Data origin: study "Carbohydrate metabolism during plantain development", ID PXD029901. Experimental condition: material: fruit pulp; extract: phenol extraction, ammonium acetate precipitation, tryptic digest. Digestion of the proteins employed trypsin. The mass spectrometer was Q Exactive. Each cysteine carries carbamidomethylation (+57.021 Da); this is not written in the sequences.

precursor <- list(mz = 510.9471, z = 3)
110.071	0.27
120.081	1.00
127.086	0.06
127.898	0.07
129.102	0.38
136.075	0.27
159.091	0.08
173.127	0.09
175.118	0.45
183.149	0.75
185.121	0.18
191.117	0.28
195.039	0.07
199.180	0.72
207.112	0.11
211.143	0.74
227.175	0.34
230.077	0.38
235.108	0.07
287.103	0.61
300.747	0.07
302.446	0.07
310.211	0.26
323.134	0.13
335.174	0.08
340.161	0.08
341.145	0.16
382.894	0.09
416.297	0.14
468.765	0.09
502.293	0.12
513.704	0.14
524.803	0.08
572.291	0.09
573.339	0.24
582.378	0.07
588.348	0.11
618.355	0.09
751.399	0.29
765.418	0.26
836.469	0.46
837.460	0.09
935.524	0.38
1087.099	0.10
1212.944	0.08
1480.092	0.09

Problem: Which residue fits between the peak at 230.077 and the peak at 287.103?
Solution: For a gap of 57.026, the match is glycine (G), with residue mass 57.021.

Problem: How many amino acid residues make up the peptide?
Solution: 14 amino acid residues.

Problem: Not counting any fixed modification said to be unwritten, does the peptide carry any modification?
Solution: No reportable modification.

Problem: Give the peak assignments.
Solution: 120.081 (imm(F)), 175.118 (y_1), 230.077 (b_2), 287.103 (b_3), 310.211 (int VPL), 524.803 (y_9++), 573.339 (y_10++), 618.355 (y_5), 765.418 (y_6), 836.469 (y_7), 935.524 (y_8)

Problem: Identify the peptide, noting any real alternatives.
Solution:
- DNGVPLVAFSLKDR (very strong)

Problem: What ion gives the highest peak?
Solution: At m/z 120.081: imm(F), corresponding to the immonium ion of phenylalanine.

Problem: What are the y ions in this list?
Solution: y1, y5, y6, y7, y8, y9 and y10.

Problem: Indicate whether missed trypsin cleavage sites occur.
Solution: No cut occurred after K12, so the count is 1.

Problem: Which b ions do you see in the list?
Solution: b2 and b3.